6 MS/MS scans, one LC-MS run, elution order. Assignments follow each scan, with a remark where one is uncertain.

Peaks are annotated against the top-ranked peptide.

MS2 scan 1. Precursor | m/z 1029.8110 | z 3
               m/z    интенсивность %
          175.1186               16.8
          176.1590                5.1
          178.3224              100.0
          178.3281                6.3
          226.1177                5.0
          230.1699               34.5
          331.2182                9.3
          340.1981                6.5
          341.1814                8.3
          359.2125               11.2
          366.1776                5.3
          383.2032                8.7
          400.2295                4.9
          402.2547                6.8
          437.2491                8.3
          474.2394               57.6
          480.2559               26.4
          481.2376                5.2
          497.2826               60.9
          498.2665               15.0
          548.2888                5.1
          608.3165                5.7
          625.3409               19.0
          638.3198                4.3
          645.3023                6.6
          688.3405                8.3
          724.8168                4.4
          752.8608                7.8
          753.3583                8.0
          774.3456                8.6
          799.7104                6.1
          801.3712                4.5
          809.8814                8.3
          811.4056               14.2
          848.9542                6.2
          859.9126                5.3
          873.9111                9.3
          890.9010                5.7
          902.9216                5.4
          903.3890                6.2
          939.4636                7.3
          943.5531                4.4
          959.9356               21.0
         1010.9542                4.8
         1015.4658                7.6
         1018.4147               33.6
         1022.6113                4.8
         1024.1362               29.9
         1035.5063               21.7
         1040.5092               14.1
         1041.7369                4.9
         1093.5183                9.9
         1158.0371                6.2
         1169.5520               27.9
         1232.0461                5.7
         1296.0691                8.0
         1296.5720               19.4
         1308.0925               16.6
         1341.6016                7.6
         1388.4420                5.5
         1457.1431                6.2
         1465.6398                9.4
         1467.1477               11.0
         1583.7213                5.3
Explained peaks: [(175.1186, "y1"), (400.2295, "y3"), (497.2826, "y4"), (625.3409, "y5"), (811.4056, "y7"), (939.4636, "y8"), (1040.5092, "y9"), (1169.5520, "y10"), (1341.6016, "y12"), (1035.5063, "y16 2+"), (359.2125, "b1"), (474.2394, "b2"), (645.3023, "b4"), (774.3456, "b5"), (903.3890, "b6"), (1018.4147, "b7"), (688.3405, "b8 2+"), (752.8608, "b9 2+"), (809.8814, "b10 2+"), (873.9111, "b11 2+"), (959.9356, "b13 2+"), (1232.0461, "b18 2+"), (1296.0691, "b19 2+"), (1457.1431, "b22 2+"), (383.2032, "y3-NH3"), (480.2559, "y4-NH3"), (608.3165, "y5-NH3"), (801.3712, "b10-NH3 2+"), (331.2182, "a1"), (1024.1362, "p-NH3 3+"), (226.1177, "int(QP)"), (230.1699, "cleaved tag"), (753.3583, "b9 2+ M+1"), (1296.5720, "b19 2+ M+1")]
Candidate peptides:
- [TMT6plex]-EDGNEEDK[TMT6plex]ENQGDETQGQ[Deamidated]QPPQR (prob. 0.95)

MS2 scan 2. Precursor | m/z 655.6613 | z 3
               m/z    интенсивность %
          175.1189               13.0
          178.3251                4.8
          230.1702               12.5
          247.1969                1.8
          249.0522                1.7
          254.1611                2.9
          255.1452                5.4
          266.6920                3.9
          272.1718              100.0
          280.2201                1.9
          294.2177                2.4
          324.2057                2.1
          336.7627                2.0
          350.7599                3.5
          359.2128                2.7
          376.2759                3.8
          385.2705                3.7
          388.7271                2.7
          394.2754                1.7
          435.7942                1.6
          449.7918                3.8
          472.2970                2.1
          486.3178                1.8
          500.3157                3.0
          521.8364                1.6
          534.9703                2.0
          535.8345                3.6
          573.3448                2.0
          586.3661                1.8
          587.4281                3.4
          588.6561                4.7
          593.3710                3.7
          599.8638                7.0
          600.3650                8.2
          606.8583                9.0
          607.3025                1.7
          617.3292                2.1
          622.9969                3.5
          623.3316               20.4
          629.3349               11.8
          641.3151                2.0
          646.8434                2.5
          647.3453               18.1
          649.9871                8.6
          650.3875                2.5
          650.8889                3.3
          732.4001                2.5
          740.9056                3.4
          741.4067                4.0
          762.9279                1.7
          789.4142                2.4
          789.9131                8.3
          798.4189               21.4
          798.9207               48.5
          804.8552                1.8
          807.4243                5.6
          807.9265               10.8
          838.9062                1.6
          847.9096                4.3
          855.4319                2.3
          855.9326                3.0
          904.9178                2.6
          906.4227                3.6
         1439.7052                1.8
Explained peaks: -
Candidate peptides: not identified

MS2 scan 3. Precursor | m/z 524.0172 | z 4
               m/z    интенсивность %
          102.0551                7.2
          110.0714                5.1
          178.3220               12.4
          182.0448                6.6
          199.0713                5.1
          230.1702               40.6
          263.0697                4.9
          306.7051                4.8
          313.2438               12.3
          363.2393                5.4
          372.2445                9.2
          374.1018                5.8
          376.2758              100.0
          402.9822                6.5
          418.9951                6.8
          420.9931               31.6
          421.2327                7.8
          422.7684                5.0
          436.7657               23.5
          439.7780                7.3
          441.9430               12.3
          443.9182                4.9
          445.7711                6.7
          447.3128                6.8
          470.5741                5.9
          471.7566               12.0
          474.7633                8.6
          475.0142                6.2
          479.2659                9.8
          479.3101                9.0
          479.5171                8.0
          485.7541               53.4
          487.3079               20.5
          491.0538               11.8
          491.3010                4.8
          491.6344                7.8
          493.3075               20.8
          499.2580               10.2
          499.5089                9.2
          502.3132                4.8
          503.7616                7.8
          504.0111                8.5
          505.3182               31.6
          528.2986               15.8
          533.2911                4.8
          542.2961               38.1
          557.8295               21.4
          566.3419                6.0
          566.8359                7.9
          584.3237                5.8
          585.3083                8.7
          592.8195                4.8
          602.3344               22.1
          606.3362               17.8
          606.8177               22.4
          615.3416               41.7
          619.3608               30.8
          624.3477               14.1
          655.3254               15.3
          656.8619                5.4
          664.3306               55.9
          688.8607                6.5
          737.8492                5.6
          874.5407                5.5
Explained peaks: [(376.2758, "y1"), (505.3182, "y2"), (619.3608, "y3"), (421.2327, "b3 2+"), (485.7541, "b4 2+"), (542.2961, "b5 2+"), (606.8177, "b6 2+"), (664.3306, "b7 2+"), (737.8492, "b8 2+"), (487.3079, "y2-H2O"), (602.3344, "y3-NH3"), (372.2445, "b3-H3PO4 2+"), (436.7657, "b4-H3PO4 2+"), (493.3075, "b5-H3PO4 2+"), (533.2911, "b5-H2O 2+"), (557.8295, "b6-H3PO4 2+"), (615.3416, "b7-H3PO4 2+"), (655.3254, "b7-H2O 2+"), (688.8607, "b8-H3PO4 2+"), (263.0697, "int(DM[Oxidation])"), (102.0551, "imm E"), (230.1702, "cleaved tag")]
Candidate peptides:
- [TMT6plex]-SS[Phospho]K[TMT6plex]ELEDM[Oxidation]NQ[Deamidated]K[TMT6plex] (prob. 0.80)
- something unlisted (prob. 0.20)

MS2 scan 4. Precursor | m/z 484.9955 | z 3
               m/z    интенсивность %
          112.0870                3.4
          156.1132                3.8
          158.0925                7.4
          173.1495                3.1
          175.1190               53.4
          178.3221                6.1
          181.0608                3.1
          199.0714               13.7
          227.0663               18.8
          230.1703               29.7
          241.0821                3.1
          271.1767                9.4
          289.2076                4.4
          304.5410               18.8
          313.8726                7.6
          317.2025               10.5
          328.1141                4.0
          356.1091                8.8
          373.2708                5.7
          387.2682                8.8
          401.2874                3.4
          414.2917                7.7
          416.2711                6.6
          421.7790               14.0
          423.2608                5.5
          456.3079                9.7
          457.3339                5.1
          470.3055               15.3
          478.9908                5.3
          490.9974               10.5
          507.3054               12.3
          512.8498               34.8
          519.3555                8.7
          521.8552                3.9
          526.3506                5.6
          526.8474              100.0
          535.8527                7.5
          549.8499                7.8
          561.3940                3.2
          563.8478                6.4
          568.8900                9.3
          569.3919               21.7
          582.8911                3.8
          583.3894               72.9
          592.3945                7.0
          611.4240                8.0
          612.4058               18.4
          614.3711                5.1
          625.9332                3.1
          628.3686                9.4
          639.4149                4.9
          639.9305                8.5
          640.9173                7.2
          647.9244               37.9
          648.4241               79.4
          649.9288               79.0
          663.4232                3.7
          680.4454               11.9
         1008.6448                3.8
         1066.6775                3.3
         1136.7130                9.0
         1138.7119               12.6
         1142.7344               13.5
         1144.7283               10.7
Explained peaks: [(175.1190, "y1"), (401.2874, "y3"), (611.4240, "y5"), (680.4454, "y6"), (519.3555, "y7 2+"), (568.8900, "y8 2+"), (317.2025, "b1"), (416.2711, "b2"), (387.2682, "b3 2+"), (421.7790, "b4 2+"), (470.3055, "b5 2+"), (526.8474, "b6 2+"), (583.3894, "b7 2+"), (639.9305, "b8 2+"), (158.0925, "y1-NH3"), (271.1767, "y2-NH3"), (663.4232, "y6-NH3"), (289.2076, "a1"), (478.9908, "p-H2O 3+"), (112.0870, "imm R-NH3"), (230.1703, "cleaved tag")]
Candidate peptides:
- [TMT6plex]-SVK[TMT6plex]S[Dehydrated]PLLIR (prob. 0.90)

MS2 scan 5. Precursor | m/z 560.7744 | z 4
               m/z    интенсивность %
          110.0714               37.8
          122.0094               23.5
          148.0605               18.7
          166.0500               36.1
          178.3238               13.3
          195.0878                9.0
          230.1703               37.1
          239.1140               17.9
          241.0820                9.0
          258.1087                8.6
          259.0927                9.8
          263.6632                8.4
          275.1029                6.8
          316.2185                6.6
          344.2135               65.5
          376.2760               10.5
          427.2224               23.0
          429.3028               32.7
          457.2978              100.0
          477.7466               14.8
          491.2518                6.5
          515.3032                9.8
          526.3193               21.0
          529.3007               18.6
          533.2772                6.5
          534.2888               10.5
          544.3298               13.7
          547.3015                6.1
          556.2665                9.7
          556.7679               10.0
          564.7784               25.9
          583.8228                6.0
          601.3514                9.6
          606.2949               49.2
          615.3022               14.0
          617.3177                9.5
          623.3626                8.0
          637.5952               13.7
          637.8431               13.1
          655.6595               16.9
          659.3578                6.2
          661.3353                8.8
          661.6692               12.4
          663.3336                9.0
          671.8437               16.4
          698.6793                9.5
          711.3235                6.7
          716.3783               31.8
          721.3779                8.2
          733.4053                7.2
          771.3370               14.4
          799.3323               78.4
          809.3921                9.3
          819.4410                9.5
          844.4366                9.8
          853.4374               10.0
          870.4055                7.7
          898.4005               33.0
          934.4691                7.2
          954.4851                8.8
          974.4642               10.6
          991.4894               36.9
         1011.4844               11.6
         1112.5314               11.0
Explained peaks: [(148.0605, "y1"), (819.4410, "y5"), (934.4691, "y6"), (991.4894, "y7"), (564.7784, "y8 2+"), (615.3022, "y9 2+"), (671.8437, "y10 2+"), (344.2135, "b1"), (457.2978, "b2"), (606.2949, "b3"), (898.4005, "b5"), (1011.4844, "b6"), (1112.5314, "b7"), (711.3235, "b10 2+"), (617.3177, "b12 3+"), (655.6595, "b13 3+"), (258.1087, "y2-H2O"), (259.0927, "y2-NH3"), (974.4642, "y7-NH3"), (663.3336, "y10-NH3 2+"), (316.2185, "a1"), (429.3028, "a2"), (870.4055, "a5"), (556.2665, "p-H2O 4+"), (195.0878, "int(HG)"), (239.1140, "int(TH)"), (544.3298, "int(DAK[TMT6plex])"), (601.3514, "int(K[TMT6plex]DQ)"), (659.3578, "int(DAK[TMT6plex]D)"), (110.0714, "imm H"), (230.1703, "cleaved tag")]
Candidate peptides:
- [TMT6plex]-NIC[Methylthio]YEITHGDAK[TMT6plex]DQE (prob. 0.75)
- something unlisted (prob. 0.25)

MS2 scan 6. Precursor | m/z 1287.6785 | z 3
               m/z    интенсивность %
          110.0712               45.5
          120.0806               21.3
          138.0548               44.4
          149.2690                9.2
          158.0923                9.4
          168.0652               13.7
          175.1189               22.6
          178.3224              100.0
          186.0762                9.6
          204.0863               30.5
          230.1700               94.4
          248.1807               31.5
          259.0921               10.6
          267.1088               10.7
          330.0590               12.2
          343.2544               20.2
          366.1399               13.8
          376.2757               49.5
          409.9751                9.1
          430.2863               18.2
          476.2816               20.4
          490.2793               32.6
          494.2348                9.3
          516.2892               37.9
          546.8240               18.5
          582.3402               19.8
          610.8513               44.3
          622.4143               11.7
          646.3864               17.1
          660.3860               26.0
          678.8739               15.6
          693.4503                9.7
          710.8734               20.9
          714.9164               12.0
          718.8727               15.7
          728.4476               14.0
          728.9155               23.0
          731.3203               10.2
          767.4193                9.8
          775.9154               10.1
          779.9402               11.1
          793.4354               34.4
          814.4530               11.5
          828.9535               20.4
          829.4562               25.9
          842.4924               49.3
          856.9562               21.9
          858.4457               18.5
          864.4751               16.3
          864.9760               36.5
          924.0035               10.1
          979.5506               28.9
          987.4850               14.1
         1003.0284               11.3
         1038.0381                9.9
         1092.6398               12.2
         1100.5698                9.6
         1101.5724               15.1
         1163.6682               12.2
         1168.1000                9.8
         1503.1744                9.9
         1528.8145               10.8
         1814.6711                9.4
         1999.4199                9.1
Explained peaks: [(175.1189, "y1"), (516.2892, "y4"), (858.4457, "y7"), (987.4850, "y8"), (1100.5698, "y9"), (343.2544, "b1"), (430.2863, "b2"), (728.4476, "b5"), (842.4924, "b6"), (979.5506, "b7"), (490.2793, "b7 2+"), (1092.6398, "b8"), (546.8240, "b8 2+"), (1163.6682, "b9"), (582.3402, "b9 2+"), (610.8513, "b10 2+"), (660.3860, "b11 2+"), (728.9155, "b12 2+"), (793.4354, "b13 2+"), (828.9535, "b14 2+"), (864.4751, "b15 2+"), (158.0923, "y1-NH3"), (267.1088, "int(HE)"), (110.0712, "imm H"), (120.0806, "imm F"), (230.1700, "cleaved tag"), (829.4562, "b14 2+ M+1"), (864.9760, "b15 2+ M+1"), (1101.5724, "y9 M+1")]
Candidate peptides:
- [TMT6plex]-LSLANNHLAGVHEAAFESLESLQVLELNDNNLR selected as M+1 (prob. 0.85)
- [TMT6plex]-LSLANNHLAGVHEAAFESLESLQ[Deamidated]VLELNDNNLR (prob. 0.10)

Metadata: The sample was obtained from Mus musculus. Recorded for this sample: strain: C57BL/6J; material: quadriceps muscle; extract: TiO2 phosphopeptide enrichment (acetyl-lysine flow-through); sex: male; mixed groups: young, aged, aged + Corylin, pooled reference. Digested with trypsin. Mass spectrometer used: Orbitrap Fusion Lumos.